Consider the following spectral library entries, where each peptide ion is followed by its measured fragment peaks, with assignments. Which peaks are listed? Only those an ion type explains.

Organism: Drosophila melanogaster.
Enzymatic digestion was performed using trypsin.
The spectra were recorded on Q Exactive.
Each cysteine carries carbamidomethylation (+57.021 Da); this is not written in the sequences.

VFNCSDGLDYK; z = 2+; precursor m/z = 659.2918
BEGIN PEAKS
[120.081 100] imm F,
[219.149 89] a2,
[797.365 48] y7,
[310.176 43] y2,
[136.076 41] imm Y,
[1071.436 40] y9,
[247.144 26] b2,
[957.398 25] y8,
[425.201 20] y3,
[1054.406 15] y9-NH3,
[595.310 14] y5,
[129.102 12] y1-H2O,
[710.328 10] y6,
[262.119 8] FN internal,
[147.112 7] y1,
[275.081 7] NC internal,
[361.186 7] b3,
[130.087 6] y1-NH3,
[479.204 4] y8^2
END PEAKS
Match probability: 0.99

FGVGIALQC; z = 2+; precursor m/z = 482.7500
BEGIN PEAKS
[179.048 100] y1,
[290.078 63] y2-NH3,
[120.081 50] imm F,
[289.096 46] y2-H2O,
[133.043 31] imm C(cam),
[242.149 26] GIA internal,
[307.106 21] y2,
[101.070 19] imm Q,
[446.273 18] a5,
[545.305 15] b6,
[517.311 15] a6,
[205.097 14] b2,
[361.188 13] b4,
[214.118 7] GVG internal,
[527.299 6] b6-H2O,
[304.165 6] b3,
[333.192 5] a4,
[474.274 4] b5,
[313.186 4] ALQ internal,
[327.201 3] GVGI internal
END PEAKS
Match probability: 0.99

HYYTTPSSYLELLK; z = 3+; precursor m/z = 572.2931
BEGIN PEAKS
[301.129 100] b2,
[547.229 71] b4-H2O,
[136.076 62] imm Y,
[952.528 61] y8,
[110.072 57] imm H,
[648.277 56] b5-H2O,
[446.182 53] b3-H2O,
[666.285 48] b5,
[865.509 47] y7,
[273.134 46] a2,
[615.408 44] y5,
[464.191 34] b3,
[525.295 34] y9^2,
[147.112 32] y1,
[778.470 32] y6,
[1049.581 28] y9,
[157.097 26] PS-CO internal,
[502.323 23] y4,
[243.133 18] LE internal,
[260.196 18] y2,
[373.279 16] y3,
[130.086 15] y1-NH3,
[356.217 15] LEL internal,
[185.092 13] PS internal,
[565.238 10] b4,
[215.138 8] LE-CO internal,
[167.081 8] PS-H2O internal,
[677.310 7] PSSYLE internal,
[484.312 7] y4-H2O,
[638.292 6] a5,
[516.292 6] y9-H2O^2,
[406.196 6] YLE internal
END PEAKS
Match probability: 0.99

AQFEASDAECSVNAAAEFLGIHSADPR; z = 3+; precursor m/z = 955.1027
BEGIN PEAKS
[272.171 100] y2,
[200.103 22] b2,
[175.119 8] y1,
[183.076 7] b2-NH3,
[120.081 6] imm F,
[682.325 6] y6,
[348.154 5] FEA internal,
[277.118 5] FE internal,
[852.419 5] y8,
[347.171 4] b3,
[2388.032 3] b23-H2O,
[411.163 3] HSAD internal,
[201.087 2] EA internal,
[957.958 2] y18^2,
[476.212 2] b4,
[1241.613 2] y11,
[255.144 2] y2-NH3,
[1159.018 2] y22^2,
[1312.639 2] y12,
[1115.507 2] y21^2,
[459.188 2] b4-NH3,
[1057.982 1] y20^2,
[731.296 1] b7-H2O,
[547.250 1] b5
END PEAKS
Match probability: 0.99

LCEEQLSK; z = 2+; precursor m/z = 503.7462
BEGIN PEAKS
[733.370 100] y6,
[893.402 51] y7,
[274.122 37] b2,
[604.326 33] y5,
[234.144 29] y2,
[347.228 22] y3,
[369.140 22] EEQ-H2O internal,
[246.126 17] a2,
[715.355 16] y6-H2O,
[547.178 15] CEEQ internal,
[290.080 13] CE internal,
[147.112 13] y1,
[387.150 13] EEQ internal,
[660.264 12] b5,
[129.102 12] y1-H2O,
[475.283 12] y4,
[447.203 12] y7^2,
[419.119 12] CEE internal,
[133.043 9] imm C(cam),
[101.071 6] imm Q,
[130.086 6] y1-NH3,
[586.318 6] y5-H2O,
[876.374 5] y7-NH3,
[216.133 5] y2-H2O,
[438.201 4] y7-H2O^2,
[262.086 4] CE-CO internal,
[102.055 4] imm E,
[500.237 4] EEQL internal,
[457.276 3] y4-H2O,
[242.150 2] QL internal
END PEAKS
Match probability: 0.99

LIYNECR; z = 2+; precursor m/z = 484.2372
BEGIN PEAKS
[741.298 100] y5,
[199.180 60] a2,
[133.043 29] imm C(cam),
[136.076 28] imm Y,
[578.234 25] y4,
[175.119 22] y1,
[335.149 16] y2,
[227.175 11] b2,
[464.193 4] y3,
[854.378 3] y6,
[158.092 2] y1-NH3,
[318.124 2] y2-NH3
END PEAKS
Match probability: 0.99